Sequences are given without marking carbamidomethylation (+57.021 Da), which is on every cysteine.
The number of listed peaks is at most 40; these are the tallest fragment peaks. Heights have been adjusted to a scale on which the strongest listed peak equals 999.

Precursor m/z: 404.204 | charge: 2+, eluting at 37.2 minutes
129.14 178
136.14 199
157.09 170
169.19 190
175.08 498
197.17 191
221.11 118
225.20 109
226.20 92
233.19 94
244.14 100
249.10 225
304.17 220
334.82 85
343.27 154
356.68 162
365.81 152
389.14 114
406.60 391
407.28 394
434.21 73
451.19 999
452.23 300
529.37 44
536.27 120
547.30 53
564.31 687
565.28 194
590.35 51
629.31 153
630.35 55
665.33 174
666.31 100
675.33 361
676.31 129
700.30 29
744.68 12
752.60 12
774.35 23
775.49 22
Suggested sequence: AGDLFER
Posterior probability: 98%
Not ruled out: none close
Chemical formula: C35H54N10O12
Monoisotopic mass: 806.3923 Da
Explained intensity: 47%
Backbone bonds with an ion: 5 of 6
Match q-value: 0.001
Order not fixed by the main ion series: A1-G2
Ions assigned:
* 129.14 = b2
* 157.09 = y1-H2O
* 175.08 = y1
* 244.14 = b3
* 304.17 = y2
* 434.21 = y3-NH3
* 451.19 = y3
* 452.23 = y3 isotope
* 547.30 = y4-NH3
* 564.31 = y4
* 565.28 = y4 isotope

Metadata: Species sampled: Danio rerio. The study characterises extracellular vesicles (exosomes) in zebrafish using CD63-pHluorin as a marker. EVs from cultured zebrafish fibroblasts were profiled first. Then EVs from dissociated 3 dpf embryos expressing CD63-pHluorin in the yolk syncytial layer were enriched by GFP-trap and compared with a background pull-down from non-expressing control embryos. Embryos dissociated with collagenase I; exosomes isolated from supernatant by ultracentrifugation; GFP-trap enrichment; nanoLC C18 100 min gradient on Orbitrap Fusion, HCD with ion trap MS2. Sample details: material: extracellular vesicles. Peptides were generated by digestion with trypsin. Which instrument and fragmentation? LTQ Orbitrap and HCD. The fragment scans are low resolution (about ±0.5 m/z).